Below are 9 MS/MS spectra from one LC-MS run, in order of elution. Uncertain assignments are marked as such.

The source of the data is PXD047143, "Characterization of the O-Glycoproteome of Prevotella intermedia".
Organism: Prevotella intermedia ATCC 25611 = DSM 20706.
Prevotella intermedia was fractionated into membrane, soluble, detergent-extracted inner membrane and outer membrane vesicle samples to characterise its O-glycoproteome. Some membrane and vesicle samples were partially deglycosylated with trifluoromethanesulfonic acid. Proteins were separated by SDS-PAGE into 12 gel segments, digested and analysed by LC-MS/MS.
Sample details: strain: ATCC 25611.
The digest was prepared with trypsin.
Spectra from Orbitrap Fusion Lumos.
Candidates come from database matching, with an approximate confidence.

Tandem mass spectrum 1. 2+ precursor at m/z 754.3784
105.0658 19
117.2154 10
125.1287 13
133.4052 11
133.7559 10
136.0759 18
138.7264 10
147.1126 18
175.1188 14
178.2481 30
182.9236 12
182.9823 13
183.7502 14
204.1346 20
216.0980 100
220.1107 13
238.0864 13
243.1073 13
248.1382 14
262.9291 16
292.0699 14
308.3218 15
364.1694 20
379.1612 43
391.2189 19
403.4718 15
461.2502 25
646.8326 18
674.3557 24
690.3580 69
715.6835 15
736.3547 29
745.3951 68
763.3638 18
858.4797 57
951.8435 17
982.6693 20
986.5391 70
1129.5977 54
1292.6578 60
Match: SQYE[Methyl]QLAEQNRK
Estimated confidence: 0.90
Modifications: methylation on E4; Intensity explained: 53%; Bonds covered: 7 of 11; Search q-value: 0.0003; Protein match: Keratin, type I cytoskeletal 10 (KRT10, P13645); Species: Homo sapiens; Order taken from the database: S1-Q2, E8-R11
What each peak is: b2 = 216.10; y8 = 986.54; y6 = 745.40; y10 = 1292.66; y7 = 858.48; y9 = 1129.60; b3 = 379.16; y5 = 674.36; y10++ = 646.83; Y immonium = 136.08; y1 = 147.11; b6 = 763.36; int. QN = 243.11

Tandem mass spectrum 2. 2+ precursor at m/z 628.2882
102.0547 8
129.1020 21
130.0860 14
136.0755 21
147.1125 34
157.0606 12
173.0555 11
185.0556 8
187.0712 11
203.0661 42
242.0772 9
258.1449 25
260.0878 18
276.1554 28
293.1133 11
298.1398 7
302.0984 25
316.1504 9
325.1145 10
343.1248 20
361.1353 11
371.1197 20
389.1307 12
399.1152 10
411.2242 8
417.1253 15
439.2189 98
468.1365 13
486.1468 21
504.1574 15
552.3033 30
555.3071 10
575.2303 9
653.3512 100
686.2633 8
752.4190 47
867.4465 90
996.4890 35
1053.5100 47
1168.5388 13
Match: SN[Deamidated]GEDVTIYEK
Estimated confidence: 0.98
Modifications: deamidation on N2; Intensity explained: 90%; Bonds covered: 10 of 10; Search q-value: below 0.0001; Order taken from the database: none
What each peak is: y5 = 653.35; y3 = 439.22; y7 = 867.45; y6 = 752.42; y9 = 1053.51; b2 = 203.07; y8 = 996.49; y1 = 147.11; y4 = 552.30; y2 = 276.16; y2-H2O = 258.14; int. N[Deamidated]GE = 302.10; y1-H2O = 129.10; b5-H2O = 486.15; Y immonium = 136.08; b4-H2O = 371.12; b3 = 260.09; b5 = 504.16; int. N[Deamidated]GED = 417.13; y1-NH3 = 130.09; y10 = 1168.54; b4 = 389.13; a4 = 361.14; int. GE = 187.07; int. YE = 293.11; int. N[Deamidated]G = 173.06; int. DVT = 316.15; b3-H2O = 242.08; b2-H2O = 185.06; E immonium = 102.05; b7-H2O = 686.26; int. DVT-H2O = 298.14

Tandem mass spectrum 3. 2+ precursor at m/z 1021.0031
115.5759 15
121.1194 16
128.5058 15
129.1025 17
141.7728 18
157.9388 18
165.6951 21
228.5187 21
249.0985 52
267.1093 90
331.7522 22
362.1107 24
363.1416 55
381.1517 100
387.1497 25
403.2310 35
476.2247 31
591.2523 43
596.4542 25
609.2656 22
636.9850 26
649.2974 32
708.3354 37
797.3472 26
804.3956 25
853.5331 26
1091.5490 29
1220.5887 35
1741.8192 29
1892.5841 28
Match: EHNIDVLEGNEQFINAAK
Estimated confidence: 0.90
Modifications: none; Intensity explained: 60%; Bonds covered: 7 of 17; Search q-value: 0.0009; Protein match: Trypsin (P00761); Species: Sus scrofa; Cleavage: one end was not made by the enzyme; Order taken from the database: E1-H2, I4-D5, G9-I14, N15-K18
What each peak is: b3 = 381.15; b2 = 267.11; b3-H2O = 363.14; b2-H2O = 249.10; b5-H2O = 591.25; b6 = 708.34; y4 = 403.23; y11 = 1220.59; b4-H2O = 476.22; y10 = 1091.55; b7-NH3 = 804.40; b5 = 609.27; y1-H2O = 129.10

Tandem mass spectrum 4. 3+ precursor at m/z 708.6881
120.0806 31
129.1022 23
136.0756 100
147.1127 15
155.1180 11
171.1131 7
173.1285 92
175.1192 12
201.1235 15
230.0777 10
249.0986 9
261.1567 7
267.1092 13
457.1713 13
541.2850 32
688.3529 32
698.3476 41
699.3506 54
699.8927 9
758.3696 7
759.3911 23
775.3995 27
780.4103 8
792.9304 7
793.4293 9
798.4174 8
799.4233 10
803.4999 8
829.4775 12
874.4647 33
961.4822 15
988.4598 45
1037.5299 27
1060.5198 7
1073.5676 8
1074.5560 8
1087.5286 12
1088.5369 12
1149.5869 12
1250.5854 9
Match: [Delta:H(2)C(2)]-KLASYADVYVNDAFGTAHR
Estimated confidence: 0.35
Other possibilities: something else (0.65)
What each peak is: Y immonium = 136.08; y9 = 988.46; b8 = 874.46; y6 = 688.35; y5 = 541.29; F immonium = 120.08; b7 = 775.40; b9 = 1037.53; y7 = 759.39; y10 isotope = 1088.54; y10 = 1087.53; y1 = 175.12; b1 = 155.12; int. ND = 230.08; y11 = 1250.59; b7-NH3 = 758.37

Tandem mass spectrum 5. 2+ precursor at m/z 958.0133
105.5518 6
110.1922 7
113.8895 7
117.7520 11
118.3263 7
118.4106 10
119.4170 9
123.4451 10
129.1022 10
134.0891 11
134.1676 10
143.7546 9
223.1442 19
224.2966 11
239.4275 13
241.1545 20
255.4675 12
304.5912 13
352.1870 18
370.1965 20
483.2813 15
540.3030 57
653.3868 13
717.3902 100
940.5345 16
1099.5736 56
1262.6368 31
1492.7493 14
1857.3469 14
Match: [Delta:H(2)C(2)]-ITELGIYPAVDPLGSTSR
Estimated confidence: 0.40
Other possibilities: something else (0.60)
What each peak is: y7 = 717.39; b5 = 540.30; y11 = 1099.57; y12 = 1262.64; b2 = 241.15; b3 = 370.20; b2-H2O = 223.14; b3-H2O = 352.19; b4 = 483.28; b6 = 653.39

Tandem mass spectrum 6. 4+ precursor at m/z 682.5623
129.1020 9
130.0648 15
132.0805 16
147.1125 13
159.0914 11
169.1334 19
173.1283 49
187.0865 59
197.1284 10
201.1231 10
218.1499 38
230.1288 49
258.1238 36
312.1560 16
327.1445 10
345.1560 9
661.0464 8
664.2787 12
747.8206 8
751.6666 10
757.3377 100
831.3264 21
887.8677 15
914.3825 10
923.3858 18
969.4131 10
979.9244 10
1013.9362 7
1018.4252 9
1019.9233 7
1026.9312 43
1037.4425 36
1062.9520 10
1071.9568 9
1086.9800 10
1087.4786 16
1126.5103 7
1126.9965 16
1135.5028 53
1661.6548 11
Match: AWSIPVDIALPC[Carbamidomethyl]AFQNELSEDDAK, carrying a calcium ion in place of two protons (+37.947 Da) at an undetermined site
Estimated confidence: 0.90
What each peak is: y20++ = 1135.50; a2 = 230.13; y2 = 218.15; y18++ = 1037.44; b2 = 258.12; y14++ = 831.33; int. PV-CO = 169.13; y16++ = 923.39; y20-NH3++ = 1127.00; y19++ isotope = 1087.48; int. PVD = 312.16; y15++ = 887.87; y1 = 147.11; y6 = 664.28; W immonium = 159.09; y14 = 1661.65; y16-H2O++ = 914.38; int. PV = 197.13; y19++ = 1086.98; y2-NH3 = 201.12; b3-H2O = 327.14; y17++ = 979.92; b3 = 345.16; y1-H2O = 129.10

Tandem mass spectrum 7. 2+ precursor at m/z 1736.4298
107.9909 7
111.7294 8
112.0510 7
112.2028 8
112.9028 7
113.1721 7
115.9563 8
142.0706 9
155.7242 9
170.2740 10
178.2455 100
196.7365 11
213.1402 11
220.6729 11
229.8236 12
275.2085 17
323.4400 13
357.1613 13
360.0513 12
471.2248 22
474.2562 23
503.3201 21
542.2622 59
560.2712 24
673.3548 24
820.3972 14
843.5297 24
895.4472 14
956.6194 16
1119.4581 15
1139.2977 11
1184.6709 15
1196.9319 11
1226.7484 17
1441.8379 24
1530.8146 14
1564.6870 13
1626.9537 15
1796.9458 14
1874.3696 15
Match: QYITAIMNGEVN[Deamidated]GVQNLALSQGNVILQVLDKK
Estimated confidence: 0.30
Other possibilities: QYITAIMN[Deamidated]GEVNGVQNLALSQGNVILQVLDKK (0.15); something else (0.55)
What each peak is (best match): b5-NH3 = 560.27; y13 = 1441.84; b6-NH3 = 673.35; y7 = 843.53; y4 = 503.32; y11 = 1226.75; y2 = 275.21; y8 = 956.62

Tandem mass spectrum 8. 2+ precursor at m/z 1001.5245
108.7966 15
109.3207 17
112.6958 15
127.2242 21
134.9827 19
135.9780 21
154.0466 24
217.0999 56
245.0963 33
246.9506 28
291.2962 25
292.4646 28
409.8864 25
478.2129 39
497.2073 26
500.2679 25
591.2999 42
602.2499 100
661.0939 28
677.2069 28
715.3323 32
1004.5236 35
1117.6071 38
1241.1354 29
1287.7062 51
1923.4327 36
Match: [Acetyl]-AMLEDIAVLTGGVVISEDK
Estimated confidence: 0.35
Other possibilities: something else (0.65)
What each peak is: b5 = 602.25; a2 = 217.10; y13 = 1287.71; y5 = 591.30; y4 = 478.21; y11 = 1117.61; y10 = 1004.52; b2 = 245.10; b6 = 715.33

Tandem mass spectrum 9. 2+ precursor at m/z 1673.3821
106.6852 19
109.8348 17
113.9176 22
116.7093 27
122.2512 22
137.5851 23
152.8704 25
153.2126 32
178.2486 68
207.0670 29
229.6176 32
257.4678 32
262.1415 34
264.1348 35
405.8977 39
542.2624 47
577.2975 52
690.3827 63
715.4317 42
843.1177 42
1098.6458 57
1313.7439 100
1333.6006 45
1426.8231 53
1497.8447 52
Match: QYITAIMNGEVN[Deamidated]GVQNLALSQGNVILQVLDK isolated at M+2
Estimated confidence: 0.40
Other possibilities: QYITAIMN[Deamidated]GEVNGVQNLALSQGNVILQVLDK isolated at M+2 (0.40); QYITAIMNGEVNGVQN[Deamidated]LALSQGNVILQVLDK isolated at M+2 (0.05); something else (0.15)
What each peak is (best match): y12 = 1313.74; b6 = 690.38; y10 = 1098.65; y13 = 1426.82; y14 = 1497.84; b5 = 577.30; y6 = 715.43; a2 = 264.13; y2 = 262.14